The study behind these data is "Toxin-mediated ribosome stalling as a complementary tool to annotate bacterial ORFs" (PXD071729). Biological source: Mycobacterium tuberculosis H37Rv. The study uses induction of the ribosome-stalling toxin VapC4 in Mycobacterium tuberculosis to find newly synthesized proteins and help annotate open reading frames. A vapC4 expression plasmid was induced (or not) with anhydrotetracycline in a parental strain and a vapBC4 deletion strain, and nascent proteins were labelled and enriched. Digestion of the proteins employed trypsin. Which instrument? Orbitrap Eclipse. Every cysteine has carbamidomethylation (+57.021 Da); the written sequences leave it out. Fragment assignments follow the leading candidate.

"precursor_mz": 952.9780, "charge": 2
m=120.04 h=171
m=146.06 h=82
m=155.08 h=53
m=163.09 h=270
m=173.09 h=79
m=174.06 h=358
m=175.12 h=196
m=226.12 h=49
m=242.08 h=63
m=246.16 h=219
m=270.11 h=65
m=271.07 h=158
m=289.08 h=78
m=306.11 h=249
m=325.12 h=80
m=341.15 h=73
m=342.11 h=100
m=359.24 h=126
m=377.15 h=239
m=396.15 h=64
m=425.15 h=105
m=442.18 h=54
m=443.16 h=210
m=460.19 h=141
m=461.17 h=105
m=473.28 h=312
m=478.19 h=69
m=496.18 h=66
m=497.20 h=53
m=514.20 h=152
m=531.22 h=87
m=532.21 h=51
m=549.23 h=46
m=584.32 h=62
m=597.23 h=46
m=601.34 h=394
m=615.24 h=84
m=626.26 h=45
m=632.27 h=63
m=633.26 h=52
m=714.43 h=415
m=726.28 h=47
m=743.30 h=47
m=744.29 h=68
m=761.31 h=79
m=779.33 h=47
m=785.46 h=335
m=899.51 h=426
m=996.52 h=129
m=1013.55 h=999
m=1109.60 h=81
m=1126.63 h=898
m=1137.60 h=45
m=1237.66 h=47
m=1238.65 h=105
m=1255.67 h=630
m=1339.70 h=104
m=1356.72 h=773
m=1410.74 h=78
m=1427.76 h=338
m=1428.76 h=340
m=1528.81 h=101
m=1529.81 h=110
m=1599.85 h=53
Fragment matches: {"y(1)": 175.12, "y(2)": 246.16, "y(3)": 359.24, "y(4)": 473.28, "y(5)": 601.34, "y(6)": 714.43, "y(7)": 785.46, "y(8)": 899.51, "y(9)": 1013.55, "y(10)": 1126.63, "y(11)": 1255.67, "y(12)": 1356.72, "y(13)": 1427.76, "y(14)": 1528.81, "y(15)": 1599.85, "b(2)": 306.11, "b(3)": 377.15, "b(4)": 478.19, "b(5)": 549.23, "b(7)": 779.33, "y(5)-NH3": 584.32, "y(9)-NH3": 996.52, "y(10)-NH3": 1109.60, "y(11)-H2O": 1237.66, "y(11)-NH3": 1238.65, "y(12)-NH3": 1339.70, "y(13)-NH3": 1410.74, "b(4)-H2O": 460.19, "b(5)-H2O": 531.22, "b(6)-H2O": 632.27, "b(7)-H2O": 761.31, "a(1)": 163.09, "internal AT-H2O": 155.08, "internal AT": 173.09, "y(13) iso1": 1428.76, "y(14) iso1": 1529.81}
Likeliest peptide: W[Trp->Kynurenin]DATATELNNALQNLAR, fairly high, 90%
Modifications: oxidation to kynurenine on W1
Elemental formula: C80H129N25O29
Calculated monoisotopic mass: 1903.9388 Da
Share of listed intensity explained: 77%
Bond coverage: 15 of 16
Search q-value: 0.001
Protein match: 6 kDa early secretory antigenic target (esxA, P9WNK7)
Protein positions: 58-74
Taxon: Mycobacterium tuberculosis